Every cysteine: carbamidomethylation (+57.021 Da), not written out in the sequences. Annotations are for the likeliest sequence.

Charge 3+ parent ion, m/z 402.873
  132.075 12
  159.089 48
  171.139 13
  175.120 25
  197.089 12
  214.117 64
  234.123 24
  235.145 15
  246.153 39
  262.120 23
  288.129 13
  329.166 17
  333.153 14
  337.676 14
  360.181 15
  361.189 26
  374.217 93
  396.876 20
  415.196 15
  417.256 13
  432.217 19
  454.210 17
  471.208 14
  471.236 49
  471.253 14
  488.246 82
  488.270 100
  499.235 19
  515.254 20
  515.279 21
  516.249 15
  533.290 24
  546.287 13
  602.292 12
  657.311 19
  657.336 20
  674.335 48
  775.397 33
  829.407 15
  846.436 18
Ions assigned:
175.120  y1
246.153  y2
374.217  y3
674.335  y5
337.676  y5++
775.397  y6
846.436  y7
214.117  b2
361.189  b3
432.217  b4
471.236  y4-NH3
657.311  y5-NH3
329.166  y5-NH3++
829.407  y7-NH3
488.246  y8-H2O++
197.089  b2-NH3
415.196  b4-NH3
515.254  b5-H2O
516.249  b5-NH3
396.876  parent-H2O+++
234.123  internal NF-CO
262.120  internal NF
Candidate: VNFATWNQAR (prob. 99%)
Modifications: none
Monoisotopic mass: 1205.5942 Da
Intensity explained: 63%
Protein match: General transcription factor IIF subunit 1 (GTF2F1, P35269)
Location: 37-46
Organism: Homo sapiens
Measured neutral mass: 1205.597 Da
Order not fixed by the main ion series: V1-N2, W6-N7

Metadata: The specimen is from Homo sapiens. The sample: strain: 414C2 induced pluripotent stem cell line; material: cells. Cleavage enzyme: trypsin. Spectrometer: TripleTOF 5600.